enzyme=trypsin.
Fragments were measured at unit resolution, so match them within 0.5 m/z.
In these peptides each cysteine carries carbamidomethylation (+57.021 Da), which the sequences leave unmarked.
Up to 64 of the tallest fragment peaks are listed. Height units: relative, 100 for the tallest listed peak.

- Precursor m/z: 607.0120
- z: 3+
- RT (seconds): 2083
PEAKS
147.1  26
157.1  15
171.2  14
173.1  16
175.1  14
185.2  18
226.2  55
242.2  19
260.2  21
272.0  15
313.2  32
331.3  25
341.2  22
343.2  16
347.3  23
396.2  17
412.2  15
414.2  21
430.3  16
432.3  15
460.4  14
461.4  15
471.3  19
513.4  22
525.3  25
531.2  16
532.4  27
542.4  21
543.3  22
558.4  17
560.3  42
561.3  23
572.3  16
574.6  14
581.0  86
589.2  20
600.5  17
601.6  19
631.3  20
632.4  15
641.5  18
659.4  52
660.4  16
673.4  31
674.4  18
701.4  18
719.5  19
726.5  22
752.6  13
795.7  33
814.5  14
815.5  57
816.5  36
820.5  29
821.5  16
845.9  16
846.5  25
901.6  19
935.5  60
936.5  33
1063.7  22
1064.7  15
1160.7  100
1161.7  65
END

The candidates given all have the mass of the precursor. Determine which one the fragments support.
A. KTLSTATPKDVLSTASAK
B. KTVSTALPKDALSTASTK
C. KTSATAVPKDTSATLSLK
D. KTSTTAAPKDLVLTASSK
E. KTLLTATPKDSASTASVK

C; KTSATAVPKDTSATLSLK.

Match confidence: 0.99
Fragment matches: 147.1 = y1, 242.2 = y2-H2O, 260.2 = y2, 347.3 = y3, 460.4 = y4, 471.3 = b5-H2O, 532.4 = y10(2+), 543.3 = b6-NH3 or y5-H2O, 560.3 = b6, 581.0 = y11(2+), 632.4 = y6, 641.5 = b7-H2O, 659.4 = b7, 660.4 = b7+i, 719.5 = y7, 795.7 = y16(2+), 820.5 = y8, 821.5 = y8+i, 845.9 = y17(2+), 935.5 = y9, 936.5 = y9+i, 1063.7 = y10, 1064.7 = y10+i, 1160.7 = y11, 1161.7 = y11+i